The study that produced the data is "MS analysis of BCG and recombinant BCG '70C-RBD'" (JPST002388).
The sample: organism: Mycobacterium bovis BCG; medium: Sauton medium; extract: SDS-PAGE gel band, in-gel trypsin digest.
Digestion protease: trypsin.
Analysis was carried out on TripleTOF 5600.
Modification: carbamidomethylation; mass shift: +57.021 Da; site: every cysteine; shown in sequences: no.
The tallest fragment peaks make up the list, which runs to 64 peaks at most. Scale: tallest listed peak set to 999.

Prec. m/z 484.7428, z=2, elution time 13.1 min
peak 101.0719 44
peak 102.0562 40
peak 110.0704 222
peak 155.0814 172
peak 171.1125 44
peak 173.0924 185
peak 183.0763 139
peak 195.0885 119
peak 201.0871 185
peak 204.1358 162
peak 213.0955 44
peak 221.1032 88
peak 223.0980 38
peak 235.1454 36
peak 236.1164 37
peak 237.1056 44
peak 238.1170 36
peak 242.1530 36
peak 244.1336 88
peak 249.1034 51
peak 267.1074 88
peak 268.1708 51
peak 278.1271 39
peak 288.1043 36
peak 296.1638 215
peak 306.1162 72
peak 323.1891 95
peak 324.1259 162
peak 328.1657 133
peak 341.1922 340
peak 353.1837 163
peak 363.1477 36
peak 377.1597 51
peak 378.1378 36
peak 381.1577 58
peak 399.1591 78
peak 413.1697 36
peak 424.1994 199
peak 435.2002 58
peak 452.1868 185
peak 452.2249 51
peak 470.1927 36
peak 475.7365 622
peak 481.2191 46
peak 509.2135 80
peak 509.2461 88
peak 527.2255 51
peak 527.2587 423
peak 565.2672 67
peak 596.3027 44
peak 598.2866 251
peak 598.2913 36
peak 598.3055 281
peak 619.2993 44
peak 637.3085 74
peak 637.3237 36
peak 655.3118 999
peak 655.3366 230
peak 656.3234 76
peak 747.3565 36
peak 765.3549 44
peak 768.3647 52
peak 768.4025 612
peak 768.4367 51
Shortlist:
1. EALGAGEHGK	almost certain, 99%
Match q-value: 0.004; Specificity: one end was not made by the enzyme; Residues whose order the peaks leave open: E1-A2, G6-E7, G9-K10
Identified fragments:
655.3118 → y_7
475.7365 → parent-H2O^2
768.4025 → y_8
527.2587 → y_5
341.1922 → y_3
110.0704 → immonium H
296.1638 → b_3-H2O
173.0924 → a_2
201.0871 → b_2
353.1837 → b_4-H2O
204.1358 → y_2
324.1259 → int GEH
183.0763 → b_2-H2O
328.1657 → y_7^2
195.0885 → int HG
323.1891 → y_3-H2O
267.1074 → int EH
509.2461 → y_5-H2O
656.3234 → y_7 13C
637.3085 → y_7-H2O
306.1162 → int GEH-H2O
381.1577 → int GEHG
249.1034 → int EH-H2O
452.2249 → y_4-H2O
171.1125 → int LG
765.3549 → b_8
102.0562 → a_1
598.2913 → y_6
242.1530 → int ALG
747.3565 → b_8-H2O